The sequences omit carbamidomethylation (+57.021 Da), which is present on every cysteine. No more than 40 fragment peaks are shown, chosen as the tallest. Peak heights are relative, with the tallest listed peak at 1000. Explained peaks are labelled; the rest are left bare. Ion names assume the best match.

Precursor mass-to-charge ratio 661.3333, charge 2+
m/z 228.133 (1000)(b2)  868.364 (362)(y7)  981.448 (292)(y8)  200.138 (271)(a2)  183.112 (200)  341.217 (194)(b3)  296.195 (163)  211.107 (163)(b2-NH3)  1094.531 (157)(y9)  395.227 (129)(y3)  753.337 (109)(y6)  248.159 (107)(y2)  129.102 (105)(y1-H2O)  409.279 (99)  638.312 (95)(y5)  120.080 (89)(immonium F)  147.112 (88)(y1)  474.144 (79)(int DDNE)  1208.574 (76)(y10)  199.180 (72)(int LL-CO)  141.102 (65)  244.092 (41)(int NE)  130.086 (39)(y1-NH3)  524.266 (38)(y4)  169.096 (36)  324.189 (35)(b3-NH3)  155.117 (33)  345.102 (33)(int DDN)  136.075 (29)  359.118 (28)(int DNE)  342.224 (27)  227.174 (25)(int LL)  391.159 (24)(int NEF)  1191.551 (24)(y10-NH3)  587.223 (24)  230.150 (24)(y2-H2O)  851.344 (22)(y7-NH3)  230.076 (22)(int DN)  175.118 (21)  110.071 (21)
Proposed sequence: INLLDDNEFTK
Estimated probability: 99%
Chemical formula: C58H92N14O21 | Share of listed intensity explained: 84% | Bond coverage: 10 of 10 | Measured neutral mass: 1320.652 Da

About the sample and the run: The peptides come from proteins digested with trypsin. Instrument and fragmentation method: Q Exactive HF, HCD.